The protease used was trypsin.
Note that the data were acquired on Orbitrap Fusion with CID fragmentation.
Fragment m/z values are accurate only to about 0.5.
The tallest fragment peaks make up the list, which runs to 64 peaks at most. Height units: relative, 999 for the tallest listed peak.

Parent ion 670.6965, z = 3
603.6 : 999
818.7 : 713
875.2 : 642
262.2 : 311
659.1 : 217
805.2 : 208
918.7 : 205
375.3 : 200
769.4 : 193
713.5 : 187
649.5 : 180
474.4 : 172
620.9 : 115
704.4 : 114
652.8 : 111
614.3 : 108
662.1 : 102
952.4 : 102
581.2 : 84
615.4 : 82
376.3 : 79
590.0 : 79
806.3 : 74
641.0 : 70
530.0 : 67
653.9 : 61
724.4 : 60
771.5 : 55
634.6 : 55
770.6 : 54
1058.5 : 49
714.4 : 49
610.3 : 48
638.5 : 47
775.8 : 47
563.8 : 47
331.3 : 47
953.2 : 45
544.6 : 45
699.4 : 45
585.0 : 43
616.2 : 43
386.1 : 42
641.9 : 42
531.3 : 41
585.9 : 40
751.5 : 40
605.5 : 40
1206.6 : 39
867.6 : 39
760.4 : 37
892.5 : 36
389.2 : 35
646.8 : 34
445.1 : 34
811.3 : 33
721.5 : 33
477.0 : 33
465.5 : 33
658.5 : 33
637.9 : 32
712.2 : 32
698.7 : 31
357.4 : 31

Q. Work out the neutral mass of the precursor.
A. Computed: 2009.068 Da. Method: (m/z − 1.00728) × 3.

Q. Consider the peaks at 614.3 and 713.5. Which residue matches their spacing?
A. A difference of 99.2 is observed; it matches valine (V), residue mass 99.1.

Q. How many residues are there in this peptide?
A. It contains 16 residues.

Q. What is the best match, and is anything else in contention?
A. [+229.1629]-TLGLVGC[+57.0215]QFMAEVLSR
Assignment confidence: firm

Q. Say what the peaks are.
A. b9++ or y5 603.6, b13++ 818.7, b14++ 875.2, y2 262.2, y7 805.2, b15++ 918.7, y3 375.3, b12++ 769.4, b5 713.5, y11++ 649.5, y4 474.4, y10++ 620.9, b11++ 704.4, b4 614.3, y8 952.4, y7 13C 806.3, b8++ 530.0, b8 1058.5, b5 13C 714.4, b1 331.3, y8++ 477.0, y12++ 698.7

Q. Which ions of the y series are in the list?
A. y2, y3, y4, y7, y8, y10, y11 and y12.